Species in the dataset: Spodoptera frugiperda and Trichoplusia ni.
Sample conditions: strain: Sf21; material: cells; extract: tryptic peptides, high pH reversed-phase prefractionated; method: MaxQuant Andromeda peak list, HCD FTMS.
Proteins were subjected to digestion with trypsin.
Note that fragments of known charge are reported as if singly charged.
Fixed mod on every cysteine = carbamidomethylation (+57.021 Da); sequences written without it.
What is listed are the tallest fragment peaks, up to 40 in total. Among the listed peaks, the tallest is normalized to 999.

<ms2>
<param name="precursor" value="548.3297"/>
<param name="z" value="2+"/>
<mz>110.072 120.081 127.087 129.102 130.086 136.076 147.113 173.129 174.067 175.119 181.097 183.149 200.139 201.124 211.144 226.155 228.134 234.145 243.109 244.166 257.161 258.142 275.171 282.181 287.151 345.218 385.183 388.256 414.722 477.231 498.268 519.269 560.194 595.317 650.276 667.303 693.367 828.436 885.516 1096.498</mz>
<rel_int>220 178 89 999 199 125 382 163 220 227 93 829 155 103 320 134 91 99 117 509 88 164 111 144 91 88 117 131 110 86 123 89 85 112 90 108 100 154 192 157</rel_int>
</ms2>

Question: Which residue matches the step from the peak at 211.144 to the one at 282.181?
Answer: Spacing 71.037 -> alanine (A), residue mass 71.037.

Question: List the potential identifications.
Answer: PLAANQIIQK 99%

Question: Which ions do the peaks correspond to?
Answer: 147.113: y1; 275.171: y2; 388.256: y3; 885.516: y8; 211.144: b2; 282.181: b3; 595.317: b6; 129.102: y1-H2O; 130.086: y1-NH3; 257.161: y2-H2O; 258.142: y2-NH3; 183.149: a2; 385.183: int(AANQ)

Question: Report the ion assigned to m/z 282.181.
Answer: You are looking at b3 at m/z 282.181, which corresponds to the first 3 residues (PLA), charge 1+.

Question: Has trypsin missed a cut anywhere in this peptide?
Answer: None present.

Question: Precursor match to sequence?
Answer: The theoretical m/z is 548.3297, which gives an error of 0.0 ppm.